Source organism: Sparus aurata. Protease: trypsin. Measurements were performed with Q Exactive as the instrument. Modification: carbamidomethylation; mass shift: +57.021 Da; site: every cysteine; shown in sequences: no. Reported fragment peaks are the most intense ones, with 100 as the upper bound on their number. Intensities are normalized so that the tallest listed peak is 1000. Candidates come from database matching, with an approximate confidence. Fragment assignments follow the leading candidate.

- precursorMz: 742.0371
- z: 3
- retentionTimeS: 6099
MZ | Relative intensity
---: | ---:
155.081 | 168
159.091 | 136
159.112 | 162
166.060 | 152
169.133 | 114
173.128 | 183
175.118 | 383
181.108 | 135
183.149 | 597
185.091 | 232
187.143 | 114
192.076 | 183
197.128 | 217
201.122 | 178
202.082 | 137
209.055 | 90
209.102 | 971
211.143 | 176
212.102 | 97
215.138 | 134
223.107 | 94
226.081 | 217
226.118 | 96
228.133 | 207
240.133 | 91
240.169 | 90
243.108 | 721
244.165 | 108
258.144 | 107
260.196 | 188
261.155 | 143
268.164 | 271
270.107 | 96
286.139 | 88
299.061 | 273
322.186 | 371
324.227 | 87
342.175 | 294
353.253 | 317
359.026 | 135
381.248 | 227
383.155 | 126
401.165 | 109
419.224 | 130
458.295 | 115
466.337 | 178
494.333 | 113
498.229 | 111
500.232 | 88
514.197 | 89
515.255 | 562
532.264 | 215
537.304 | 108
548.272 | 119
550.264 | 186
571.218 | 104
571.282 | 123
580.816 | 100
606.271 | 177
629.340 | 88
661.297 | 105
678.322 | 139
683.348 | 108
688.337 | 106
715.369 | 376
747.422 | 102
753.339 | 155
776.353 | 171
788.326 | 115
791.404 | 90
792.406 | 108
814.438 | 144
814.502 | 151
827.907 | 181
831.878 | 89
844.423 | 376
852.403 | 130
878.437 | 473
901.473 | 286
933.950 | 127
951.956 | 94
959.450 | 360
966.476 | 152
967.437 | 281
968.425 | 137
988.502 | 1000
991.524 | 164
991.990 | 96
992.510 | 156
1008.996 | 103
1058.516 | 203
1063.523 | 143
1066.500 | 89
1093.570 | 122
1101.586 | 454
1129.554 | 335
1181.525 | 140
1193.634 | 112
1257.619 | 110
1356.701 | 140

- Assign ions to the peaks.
  * 175.12 = y1
* 181.11 = a2
* 209.10 = b2
* 286.14 = internal AVD
* 322.19 = b3
* 342.18 = b6²⁺
* 548.27 = b9²⁺
* 683.35 = b6
* 688.34 = y5
* 844.42 = y7
* 951.96 = y16²⁺
* 959.45 = y8
* 1058.52 = y9
* 1129.55 = y10
* 1257.62 = y11

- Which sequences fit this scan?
  AHIVFDFHQAVDGVQEQQR
How sure: 99%